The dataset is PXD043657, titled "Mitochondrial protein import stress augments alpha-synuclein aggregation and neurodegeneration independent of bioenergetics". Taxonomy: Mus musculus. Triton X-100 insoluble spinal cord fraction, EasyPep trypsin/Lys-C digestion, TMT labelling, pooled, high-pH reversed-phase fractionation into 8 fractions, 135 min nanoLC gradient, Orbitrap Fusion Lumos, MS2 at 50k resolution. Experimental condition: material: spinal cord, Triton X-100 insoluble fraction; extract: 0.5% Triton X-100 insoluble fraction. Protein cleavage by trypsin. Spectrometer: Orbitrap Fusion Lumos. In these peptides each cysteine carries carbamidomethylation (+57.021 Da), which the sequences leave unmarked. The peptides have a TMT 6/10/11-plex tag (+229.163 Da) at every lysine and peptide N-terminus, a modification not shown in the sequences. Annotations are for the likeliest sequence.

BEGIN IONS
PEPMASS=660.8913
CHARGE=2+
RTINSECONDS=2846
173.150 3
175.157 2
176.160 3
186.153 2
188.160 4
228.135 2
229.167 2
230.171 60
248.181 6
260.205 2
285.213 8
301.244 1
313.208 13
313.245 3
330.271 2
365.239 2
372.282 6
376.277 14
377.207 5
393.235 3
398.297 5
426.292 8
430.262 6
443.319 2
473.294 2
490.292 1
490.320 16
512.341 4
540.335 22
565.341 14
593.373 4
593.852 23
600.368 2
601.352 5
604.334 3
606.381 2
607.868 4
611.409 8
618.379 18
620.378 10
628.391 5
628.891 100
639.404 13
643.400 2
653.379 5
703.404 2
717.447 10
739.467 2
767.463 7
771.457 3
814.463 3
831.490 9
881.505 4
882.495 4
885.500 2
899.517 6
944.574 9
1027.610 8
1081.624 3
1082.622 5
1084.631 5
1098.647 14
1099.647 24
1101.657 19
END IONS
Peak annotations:
tag ion 230.171
y1+ 376.277
b1+ 377.207
b2-CH4SO+ 426.292
y2-NH3+ 473.294
b2+ 490.292
y2+ 490.320
b3-CH4SO+ 540.335
y3-H2O+ 600.368
y3-NH3+ 601.352
b3+ 604.334
y3+ 618.379
parent-CH4SO++ 628.891
b4-CH4SO+ 639.404
b4+ 703.404
y4+ 717.447
b5-CH4SO+ 767.463
y5-NH3+ 814.463
y5+ 831.490
b6-CH4SO+ 881.505
y6+ 944.574
Peptide call: M[Oxidation]LNVQNK (confident)
Mods: oxidation on M1
Molecular formula: C51[13C]8H103N13[15N]2O16S
Monoisotopic mass: 1319.7637 Da
Precursor mass error: +3.3 ppm
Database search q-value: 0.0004
Peptide ends: one end was not made by the enzyme